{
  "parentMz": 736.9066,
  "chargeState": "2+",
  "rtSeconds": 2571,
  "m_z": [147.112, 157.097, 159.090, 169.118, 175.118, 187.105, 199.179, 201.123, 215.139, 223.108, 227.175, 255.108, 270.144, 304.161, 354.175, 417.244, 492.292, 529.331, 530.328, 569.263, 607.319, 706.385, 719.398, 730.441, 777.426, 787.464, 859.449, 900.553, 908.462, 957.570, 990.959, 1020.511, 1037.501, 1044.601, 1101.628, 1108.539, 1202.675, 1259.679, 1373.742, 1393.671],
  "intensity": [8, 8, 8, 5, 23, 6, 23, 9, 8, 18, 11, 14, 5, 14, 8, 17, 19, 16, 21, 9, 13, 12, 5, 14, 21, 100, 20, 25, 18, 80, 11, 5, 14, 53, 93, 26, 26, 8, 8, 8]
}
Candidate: VGGGTGSGLGSLLLER
Confidence: secure, 99%
Mass error: -0.5 ppm
Bonds covered: 13 of 15
Precursor neutral mass: 1471.799 Da
Cleavage: one end was not made by the enzyme
Order taken from the database: S11-L12
Ion assignments: 787.464 [y_7], 1101.628 [y_11], 957.570 [y_9], 1044.601 [y_10], 1202.675 [y_12], 900.553 [y_8], 199.179 [int. LL-28], 175.118 [y_1], 530.328 [y_4], 417.244 [y_3], 304.161 [y_2], 730.441 [y_6], 227.175 [int. LL], 201.123 [int. SL], 1373.742 [y_15], 354.175 [b_5-18], 157.097 [b_2]

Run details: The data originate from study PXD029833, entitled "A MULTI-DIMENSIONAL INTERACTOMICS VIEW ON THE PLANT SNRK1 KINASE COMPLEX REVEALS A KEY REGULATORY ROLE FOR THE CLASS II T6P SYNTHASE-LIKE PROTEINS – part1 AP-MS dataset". The sample under study is from Arabidopsis thaliana. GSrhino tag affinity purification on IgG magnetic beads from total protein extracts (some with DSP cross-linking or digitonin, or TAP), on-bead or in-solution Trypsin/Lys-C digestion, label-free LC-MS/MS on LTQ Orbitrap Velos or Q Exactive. Peptides were produced with trypsin as the protease.